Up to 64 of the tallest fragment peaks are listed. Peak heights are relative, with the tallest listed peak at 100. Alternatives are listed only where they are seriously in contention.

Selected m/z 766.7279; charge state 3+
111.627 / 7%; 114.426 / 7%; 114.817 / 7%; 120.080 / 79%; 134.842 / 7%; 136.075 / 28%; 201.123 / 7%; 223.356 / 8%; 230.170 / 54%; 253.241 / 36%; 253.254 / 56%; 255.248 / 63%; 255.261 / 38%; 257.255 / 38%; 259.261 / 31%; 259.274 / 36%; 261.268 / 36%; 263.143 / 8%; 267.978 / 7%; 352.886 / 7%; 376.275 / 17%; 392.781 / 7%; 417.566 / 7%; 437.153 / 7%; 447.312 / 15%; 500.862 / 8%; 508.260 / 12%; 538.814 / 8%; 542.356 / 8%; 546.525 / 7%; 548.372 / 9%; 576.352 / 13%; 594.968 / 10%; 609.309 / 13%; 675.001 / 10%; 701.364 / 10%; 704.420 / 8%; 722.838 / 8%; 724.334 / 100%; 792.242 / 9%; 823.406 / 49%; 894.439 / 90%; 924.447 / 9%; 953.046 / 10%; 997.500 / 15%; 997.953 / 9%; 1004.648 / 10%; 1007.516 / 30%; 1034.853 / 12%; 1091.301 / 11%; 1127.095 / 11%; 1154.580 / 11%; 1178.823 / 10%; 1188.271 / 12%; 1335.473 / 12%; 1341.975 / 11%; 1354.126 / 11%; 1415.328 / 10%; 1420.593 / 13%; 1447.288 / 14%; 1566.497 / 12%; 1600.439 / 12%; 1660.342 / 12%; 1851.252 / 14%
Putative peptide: (tmt)-YDTDVALFFGSYNEAK(tmt)
Chance of being right: 0.99
Precursor mass error: -0.1 ppm; Cleavages seen: 11 of 15; Order not shown by the fragments: Y1-D2, G10-N13
Marked peaks: 120.080 is imm(F), 136.075 is imm(Y), 230.170 is intact tag, 376.275 is y1, 447.312 is y2, 508.260 is b2, 576.352 is y3, 609.309 is b3, 724.334 is b4, 823.406 is b5, 894.439 is b6, 997.500 is y7, 1007.516 is b7, 1154.580 is b8

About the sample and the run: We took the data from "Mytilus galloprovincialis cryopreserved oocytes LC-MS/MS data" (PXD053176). Taxon: Mytilus galloprovincialis. Conditions of this sample: material: oocytes; multiplexed conditions: seawater control, DMSO 1.5 M, ethylene glycol 1.5 M, each cryoprotectant with flash freezing or monitored slow freezing; fraction: 5. The sample was digested using trypsin. Instrument of acquisition: LTQ Orbitrap Elite.